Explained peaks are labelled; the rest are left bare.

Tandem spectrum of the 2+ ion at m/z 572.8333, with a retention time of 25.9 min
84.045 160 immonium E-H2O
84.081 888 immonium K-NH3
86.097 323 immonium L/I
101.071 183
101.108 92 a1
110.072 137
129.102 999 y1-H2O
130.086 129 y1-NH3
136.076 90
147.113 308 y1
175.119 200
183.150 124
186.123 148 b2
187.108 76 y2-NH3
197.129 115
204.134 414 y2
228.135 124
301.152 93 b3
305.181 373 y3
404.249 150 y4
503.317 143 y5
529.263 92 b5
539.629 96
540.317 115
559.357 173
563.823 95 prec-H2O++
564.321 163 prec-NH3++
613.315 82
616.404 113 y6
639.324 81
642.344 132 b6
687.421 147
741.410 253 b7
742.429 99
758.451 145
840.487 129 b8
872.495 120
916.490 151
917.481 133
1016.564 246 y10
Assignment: KGDEVIVVTGK
Est. probability: 99%
Modified residues: none
Calculated monoisotopic mass: 1143.6499 Da
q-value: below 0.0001
Source protein: Large ribosomal subunit protein uL24 (rplX, A0A081V0X5)
Neutral mass: 1143.652 Da

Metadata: Taxonomy: Burkholderia sp. H5.7(2011). Recorded for this sample: strain: SRS-46; genome: SAMN08567954; material: cells; treatment: uranyl nitrate; dose: 1000 µM uranium; time: 1 day; medium: 4 M medium with 0.04% yeast extract. The proteins were cleaved with trypsin. The spectra were recorded on Q Exactive.